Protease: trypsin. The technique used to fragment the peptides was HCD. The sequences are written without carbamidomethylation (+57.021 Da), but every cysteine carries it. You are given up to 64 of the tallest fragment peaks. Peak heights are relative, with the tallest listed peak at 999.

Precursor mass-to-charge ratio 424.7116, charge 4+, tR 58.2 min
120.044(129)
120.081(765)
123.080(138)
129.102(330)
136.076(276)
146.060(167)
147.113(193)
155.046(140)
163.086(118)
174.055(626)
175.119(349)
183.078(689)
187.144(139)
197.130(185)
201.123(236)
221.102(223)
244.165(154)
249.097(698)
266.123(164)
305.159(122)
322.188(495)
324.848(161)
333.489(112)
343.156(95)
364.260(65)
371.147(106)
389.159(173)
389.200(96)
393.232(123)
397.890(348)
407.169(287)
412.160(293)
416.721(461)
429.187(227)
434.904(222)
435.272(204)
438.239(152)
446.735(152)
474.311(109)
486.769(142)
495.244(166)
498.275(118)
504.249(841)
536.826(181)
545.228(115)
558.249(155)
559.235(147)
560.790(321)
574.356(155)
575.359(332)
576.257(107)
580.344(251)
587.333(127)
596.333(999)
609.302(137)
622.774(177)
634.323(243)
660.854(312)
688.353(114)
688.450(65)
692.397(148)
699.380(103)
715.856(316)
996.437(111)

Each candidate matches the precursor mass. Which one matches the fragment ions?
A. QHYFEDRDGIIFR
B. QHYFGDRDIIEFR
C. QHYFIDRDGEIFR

Pick C, QHYFIDRDGEIFR.

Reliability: confident, 99%
Identified fragments:
504.249 → y8²⁺
120.081 → imm F
249.097 → b2-NH3
322.188 → y2
175.119 → y1
560.790 → y9²⁺
715.856 → y11²⁺
412.160 → b3-NH3
136.076 → imm Y
634.323 → y10²⁺
429.187 → b3
435.272 → y3
622.774 → b10-NH3²⁺
495.244 → y8-H2O²⁺
266.123 → b2
558.249 → b4-H2O
446.735 → y7²⁺
559.235 → b4-NH3
305.159 → y2-NH3
576.257 → b4